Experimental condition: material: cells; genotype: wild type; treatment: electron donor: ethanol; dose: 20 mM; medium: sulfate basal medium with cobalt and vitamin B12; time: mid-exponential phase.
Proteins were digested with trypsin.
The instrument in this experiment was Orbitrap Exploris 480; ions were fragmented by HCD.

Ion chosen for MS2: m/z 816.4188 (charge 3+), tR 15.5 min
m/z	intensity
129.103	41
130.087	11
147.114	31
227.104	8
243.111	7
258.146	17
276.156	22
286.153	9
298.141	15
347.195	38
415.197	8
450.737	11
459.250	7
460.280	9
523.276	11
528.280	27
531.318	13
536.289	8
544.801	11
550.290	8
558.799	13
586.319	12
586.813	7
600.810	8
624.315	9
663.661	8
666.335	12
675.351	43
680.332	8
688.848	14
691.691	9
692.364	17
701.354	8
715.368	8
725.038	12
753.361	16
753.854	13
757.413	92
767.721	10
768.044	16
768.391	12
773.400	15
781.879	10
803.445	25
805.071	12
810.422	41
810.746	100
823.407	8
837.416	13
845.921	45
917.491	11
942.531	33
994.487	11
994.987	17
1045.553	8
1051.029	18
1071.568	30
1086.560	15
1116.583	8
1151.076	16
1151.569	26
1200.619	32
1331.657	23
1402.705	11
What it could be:
* EREIFKNQAMEEGKPEAIAEK	0.98
Modified residues: none
Molecular formula: C105H171N29O36S
Calculated mass: 2446.2162 Da
Precursor mass error: +7.5 ppm
Cleavages seen: 19 of 20
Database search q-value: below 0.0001
Protein: Elongation factor Ts (tsf, A0A4V0YQI2)
Neutral mass: 2446.235 Da
Assignments: 129.103 y1-H2O, 130.087 y1-NH3, 147.114 y1, 227.104 internal PE, 243.111 internal NQ, 258.146 y2-H2O, 276.156 y2, 286.153 b2, 298.141 internal PEA, 347.195 y3, 415.197 b3, 450.737 b7-NH3(2+), 459.250 b7(2+), 460.280 y4, 523.276 b8(2+), 528.280 b4, 531.318 y5, 536.289 y10(2+), 550.290 b9-NH3(2+), 558.799 b9(2+), 600.810 y11(2+), 624.315 b10(2+), 666.335 y12(2+), 675.351 b5, 680.332 b11-NH3(2+), 688.848 b11(2+), 753.361 b12(2+), 757.413 y7, 773.400 y20(3+), 781.879 b13(2+), 803.445 b6, 810.422 prec-H2O(3+), 810.746 prec-NH3(3+), 837.416 b14-NH3(2+), 845.921 b14(2+), 917.491 b7, 942.531 y9, 994.487 b17(2+), 994.987 b17(2+) iso1, 1045.553 b8, 1051.029 b18(2+), 1071.568 y10, 1086.560 b19(2+), 1116.583 b9, 1151.076 b20(2+), 1151.569 b20(2+) iso1, 1200.619 y11, 1331.657 y12, 1402.705 y13